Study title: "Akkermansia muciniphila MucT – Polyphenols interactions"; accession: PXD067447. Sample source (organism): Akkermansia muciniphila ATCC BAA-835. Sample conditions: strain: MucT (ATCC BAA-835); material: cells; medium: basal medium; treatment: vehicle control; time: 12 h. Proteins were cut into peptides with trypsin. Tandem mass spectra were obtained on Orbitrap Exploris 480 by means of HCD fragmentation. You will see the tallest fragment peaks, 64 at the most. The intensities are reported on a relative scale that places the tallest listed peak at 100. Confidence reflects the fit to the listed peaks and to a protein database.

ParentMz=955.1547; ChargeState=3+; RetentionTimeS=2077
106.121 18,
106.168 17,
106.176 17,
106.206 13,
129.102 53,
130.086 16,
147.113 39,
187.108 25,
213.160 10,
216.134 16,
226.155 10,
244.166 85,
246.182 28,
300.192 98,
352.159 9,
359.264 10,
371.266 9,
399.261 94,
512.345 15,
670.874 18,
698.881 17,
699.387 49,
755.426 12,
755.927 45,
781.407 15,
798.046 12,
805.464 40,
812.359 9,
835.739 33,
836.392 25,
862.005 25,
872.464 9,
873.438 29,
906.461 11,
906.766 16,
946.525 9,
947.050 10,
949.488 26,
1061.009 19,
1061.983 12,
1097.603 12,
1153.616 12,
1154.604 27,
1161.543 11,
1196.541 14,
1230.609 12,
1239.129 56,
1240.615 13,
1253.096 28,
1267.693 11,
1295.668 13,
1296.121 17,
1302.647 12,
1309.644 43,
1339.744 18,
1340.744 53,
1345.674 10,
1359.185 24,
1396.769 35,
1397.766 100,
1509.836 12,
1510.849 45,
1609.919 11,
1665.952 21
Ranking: {"GNSKPAAELYRDFMGRDPDAEALLVK": 0.90}
PTMs: none | Formula: C125H199N35O40S | Theoretical neutral mass: 2862.4334 Da | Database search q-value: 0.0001 | From protein: oligopeptidase A (Amuc_2167, B2UPU6) | Protein positions: 671-696 | Species: Akkermansia muciniphila
Assigned peaks: 129.102 y1-H2O+; 130.086 y1-NH3+; 147.113 y1+; 246.182 y2+; 359.264 y3+; 781.407 y14++; 1230.609 y22-NH3++; 1239.129 y22++; 1253.096 b23++; 1302.647 b12+; 1309.644 b24++
Likely interfering peptide: SVIVIGPELKLNQCGLPK (2+), giving 187.108 b2+; 244.166 y2+; 300.192 b3+; 399.261 b4+; 512.345 b5+; 872.464 y8+; 1339.744 y12+; 1396.769 y13+